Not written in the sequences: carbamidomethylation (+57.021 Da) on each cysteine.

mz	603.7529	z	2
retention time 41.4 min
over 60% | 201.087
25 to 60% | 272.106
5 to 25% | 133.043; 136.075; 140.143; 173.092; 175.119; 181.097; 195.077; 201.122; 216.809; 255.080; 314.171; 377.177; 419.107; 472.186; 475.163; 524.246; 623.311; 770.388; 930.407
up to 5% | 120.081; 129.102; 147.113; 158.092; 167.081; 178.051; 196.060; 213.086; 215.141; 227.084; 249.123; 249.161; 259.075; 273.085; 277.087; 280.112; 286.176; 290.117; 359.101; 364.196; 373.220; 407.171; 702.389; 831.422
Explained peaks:
mz,ion
120.081,imm. F
133.043,imm. C(cam)
158.092,y1-NH3
175.119,y1
213.086,b2-CH4SO
259.075,b2-H2O
277.087,b2
377.177,y3
419.107,b3-H2O
524.246,y4
623.311,y5
770.388,y6
930.407,y7
Leading candidate: EM(+15.99)CFVFSDR [confident]
Modified residues: oxidation on M2
Calculated mass: 1205.4845 Da
Share of listed intensity explained: 29%
Backbone bonds with an ion: 6 of 8
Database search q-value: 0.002
Source protein: Adenylosuccinate lyase (ADSL, P30566)
Organism: Homo sapiens
Neutral mass: 1205.491 Da
Specificity: one end was not made by the enzyme

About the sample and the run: The origin of the sample is Homo sapiens. Peptides were generated by digestion with trypsin. Mass spectrometer: Q Exactive. Fragmentation method: HCD.